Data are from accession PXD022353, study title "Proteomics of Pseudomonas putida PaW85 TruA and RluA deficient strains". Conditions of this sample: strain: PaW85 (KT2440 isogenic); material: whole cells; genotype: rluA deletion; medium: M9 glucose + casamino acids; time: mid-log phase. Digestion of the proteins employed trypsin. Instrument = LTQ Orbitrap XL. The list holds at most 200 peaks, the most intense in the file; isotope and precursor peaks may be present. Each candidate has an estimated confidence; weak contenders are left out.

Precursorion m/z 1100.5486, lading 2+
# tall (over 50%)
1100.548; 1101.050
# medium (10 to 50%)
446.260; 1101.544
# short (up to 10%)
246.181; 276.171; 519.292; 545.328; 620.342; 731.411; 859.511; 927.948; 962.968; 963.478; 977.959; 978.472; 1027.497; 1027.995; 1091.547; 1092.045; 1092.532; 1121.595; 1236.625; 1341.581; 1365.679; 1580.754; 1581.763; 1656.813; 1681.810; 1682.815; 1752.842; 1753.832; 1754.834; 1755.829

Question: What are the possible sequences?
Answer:
1. FKATATSQEDFDKWVAEVK (99%)

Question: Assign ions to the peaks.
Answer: 246.181 (y2); 446.260 (y4); 545.328 (y5); 731.411 (y6); 859.511 (y7); 1121.595 (y9); 1236.625 (y10); 1365.679 (y11); 1580.754 (y13); 1681.810 (y14); 1752.842 (y15); 962.968 (y17²⁺); 276.171 (b2); 519.292 (b5); 620.342 (b6); 1341.581 (b12); 1754.834 (b15); 977.959 (b17²⁺); 1027.497 (b18²⁺); 1091.547 (precursor-H2O²⁺); 1100.548 (precursor²⁺); 963.478 (y17²⁺ M+1); 1027.995 (b18²⁺ M+1); 1092.045 (precursor-H2O²⁺ M+1); 1101.050 (precursor²⁺ M+1); 1101.544 (precursor²⁺ M+2); 1581.763 (y13 M+1); 1682.815 (y14 M+1); 1753.832 (y15 M+1); 1755.829 (b15 M+1)

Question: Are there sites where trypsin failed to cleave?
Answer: 2, located after K2 and K13.

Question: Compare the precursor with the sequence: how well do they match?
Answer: The expected m/z is 1100.5497, making the error -1.0 ppm.